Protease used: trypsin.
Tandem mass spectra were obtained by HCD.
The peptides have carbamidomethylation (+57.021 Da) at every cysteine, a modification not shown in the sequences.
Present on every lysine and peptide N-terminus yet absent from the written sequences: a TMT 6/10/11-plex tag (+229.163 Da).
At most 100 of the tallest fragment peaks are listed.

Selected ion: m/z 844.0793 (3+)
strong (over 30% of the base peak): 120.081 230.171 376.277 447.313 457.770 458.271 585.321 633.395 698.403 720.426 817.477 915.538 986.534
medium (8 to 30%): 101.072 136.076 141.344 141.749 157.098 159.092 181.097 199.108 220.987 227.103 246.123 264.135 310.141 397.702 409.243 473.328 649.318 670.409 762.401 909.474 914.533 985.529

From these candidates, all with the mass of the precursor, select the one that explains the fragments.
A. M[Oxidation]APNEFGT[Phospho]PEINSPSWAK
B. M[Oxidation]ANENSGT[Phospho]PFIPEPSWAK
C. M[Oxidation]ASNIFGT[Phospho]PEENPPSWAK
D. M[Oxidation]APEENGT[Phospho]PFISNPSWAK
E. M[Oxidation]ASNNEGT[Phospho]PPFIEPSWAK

C, which is M[Oxidation]ASNIFGT[Phospho]PEENPPSWAK. The counts of b and y ions that match are 6 for A, 6 for B, 11 for C, 6 for D and 7 for E.

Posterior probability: 0.99
What each peak is:
120.081: Imm-F
159.092: Imm-W
199.108: internal-PE-CO
227.103: internal-PE
230.171: tag ion
376.277: y1
409.243: y5++
447.313: y2
457.770: y6++
585.321: b4-CH4SO
633.395: y3
649.318: b4
698.403: b5-CH4SO
720.426: y4
762.401: b5
817.477: y5
909.474: b6
914.533: y6